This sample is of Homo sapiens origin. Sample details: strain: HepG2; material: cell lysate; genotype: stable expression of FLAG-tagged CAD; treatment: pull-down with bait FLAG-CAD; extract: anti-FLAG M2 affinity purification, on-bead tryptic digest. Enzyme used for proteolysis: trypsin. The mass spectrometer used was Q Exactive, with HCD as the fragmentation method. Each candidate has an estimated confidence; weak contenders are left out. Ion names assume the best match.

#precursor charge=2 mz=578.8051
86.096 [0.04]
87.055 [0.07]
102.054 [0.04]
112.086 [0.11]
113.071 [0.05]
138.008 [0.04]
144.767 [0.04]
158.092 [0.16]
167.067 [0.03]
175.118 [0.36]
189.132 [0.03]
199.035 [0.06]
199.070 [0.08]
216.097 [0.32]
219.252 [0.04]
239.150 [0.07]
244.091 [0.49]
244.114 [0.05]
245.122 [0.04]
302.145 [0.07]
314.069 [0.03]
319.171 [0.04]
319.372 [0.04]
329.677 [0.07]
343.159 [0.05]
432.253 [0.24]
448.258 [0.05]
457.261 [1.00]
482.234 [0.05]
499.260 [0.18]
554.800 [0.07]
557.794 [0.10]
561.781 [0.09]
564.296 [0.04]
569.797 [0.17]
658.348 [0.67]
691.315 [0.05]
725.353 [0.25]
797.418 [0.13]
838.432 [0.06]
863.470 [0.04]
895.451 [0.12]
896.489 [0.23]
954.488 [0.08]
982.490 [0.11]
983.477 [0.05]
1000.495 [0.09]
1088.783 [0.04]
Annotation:
y1 +R	175.118
y3 +GS	319.171
y4 +L	432.253
y6 +PE	658.348
y6^2	329.677
y8^2 +VR	457.261
b2 +(cam)-GE	244.091
b3 +V	343.159
b4 +R	499.260
b6 +PE	725.353
b7 +L	838.432
b8 +G	895.451
b9 +S	982.490
y1-NH3	158.092
y2-NH3	245.122
y3-NH3	302.145
y7-NH3	797.418
y8-NH3	896.489
y8-H2O^2	448.258
b4-NH3	482.234
a1	87.055
a2	216.097
a9	954.488
p-H2O^2	569.797
Imm-L/I	86.096
Imm-E	102.054
Imm-R-NH3	112.086
Ranked matches:
1) (cam)-GEVRPELGSR	70%
Measured neutral mass: 1155.596 Da